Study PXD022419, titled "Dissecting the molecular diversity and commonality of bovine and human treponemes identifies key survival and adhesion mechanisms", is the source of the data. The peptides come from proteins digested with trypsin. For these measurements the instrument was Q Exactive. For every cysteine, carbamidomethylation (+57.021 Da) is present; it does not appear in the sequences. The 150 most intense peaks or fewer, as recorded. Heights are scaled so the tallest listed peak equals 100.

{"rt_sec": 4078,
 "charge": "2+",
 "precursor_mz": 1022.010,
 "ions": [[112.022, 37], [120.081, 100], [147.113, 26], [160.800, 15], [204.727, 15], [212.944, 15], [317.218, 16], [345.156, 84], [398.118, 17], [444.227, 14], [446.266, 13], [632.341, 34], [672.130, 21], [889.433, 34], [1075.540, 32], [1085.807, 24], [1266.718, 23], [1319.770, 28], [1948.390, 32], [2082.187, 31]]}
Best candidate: GGFTVLTEYSVEGAWEGLK
Confidence: probable
Chemical formula: C94H139N21O30 | Calculated monoisotopic mass: 2041.9997 Da | Explained intensity: 56% | Bonds covered: 5 of 18 | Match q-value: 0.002 | Source protein: Type 11 methyltransferase (TPE_0526, S5ZKB6) | Protein positions: 172-190 | Neutral mass: 2042.005 Da | Order taken from the database: G1-Y9, S10-V11, E12-A14, W15-E16, G17-L18
Marked peaks: 147.113: y1, 317.218: y3, 632.341: y5, 889.433: y8, 1075.540: y10, 345.156: b4-H2O, 444.227: b5-H2O, 120.081: imm. F